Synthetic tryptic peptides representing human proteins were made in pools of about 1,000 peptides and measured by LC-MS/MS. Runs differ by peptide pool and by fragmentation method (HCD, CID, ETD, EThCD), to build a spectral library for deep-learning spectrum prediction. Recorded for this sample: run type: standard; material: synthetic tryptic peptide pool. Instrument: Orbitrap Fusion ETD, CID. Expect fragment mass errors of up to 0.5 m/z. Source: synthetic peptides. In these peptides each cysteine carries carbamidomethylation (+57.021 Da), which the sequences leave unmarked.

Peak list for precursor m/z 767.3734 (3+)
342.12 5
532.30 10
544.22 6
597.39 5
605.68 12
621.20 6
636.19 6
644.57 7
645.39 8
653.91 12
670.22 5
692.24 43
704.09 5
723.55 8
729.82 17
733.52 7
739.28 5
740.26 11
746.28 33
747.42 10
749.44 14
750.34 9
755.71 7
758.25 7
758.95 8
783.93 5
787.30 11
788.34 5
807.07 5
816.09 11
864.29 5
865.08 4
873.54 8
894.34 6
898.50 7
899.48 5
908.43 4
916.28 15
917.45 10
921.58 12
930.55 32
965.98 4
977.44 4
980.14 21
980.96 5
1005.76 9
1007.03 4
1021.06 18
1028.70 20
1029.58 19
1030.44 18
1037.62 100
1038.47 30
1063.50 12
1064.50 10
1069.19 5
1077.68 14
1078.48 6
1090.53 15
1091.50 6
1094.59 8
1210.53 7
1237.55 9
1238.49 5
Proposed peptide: IIDVNDHSPVFFENEM(+15.99)HLK
Confidence in the match: 99%
Alternative assignments: none in contention
Formula: C103H154N26O32S
Intensity explained: 58%
Assigned peaks: 1037.62 -> y17^2, 692.24 -> y17^3, 930.55 -> y15^2, 980.14 -> y16^2, 1021.06 -> b17^2, 729.82 -> y18^3, 916.28 -> y7, 1090.53 -> b10, 1077.68 -> b18^2, 1063.50 -> y8, 921.58 -> y15-H2O^2, 605.68 -> y9^2, 653.91 -> y16^3, 787.30 -> y6, 816.09 -> y13^2, 532.30 -> y8^2, 1064.50 -> y8 13C, 917.45 -> y7 13C, 1237.55 -> b11, 873.54 -> y14^2, 1210.53 -> y9, 894.34 -> b8, 544.22 -> y4, 1091.50 -> b10 13C, 704.09 -> y11^2, 342.12 -> b3, 670.22 -> b6, 788.34 -> y6 13C, 1238.49 -> b11 13C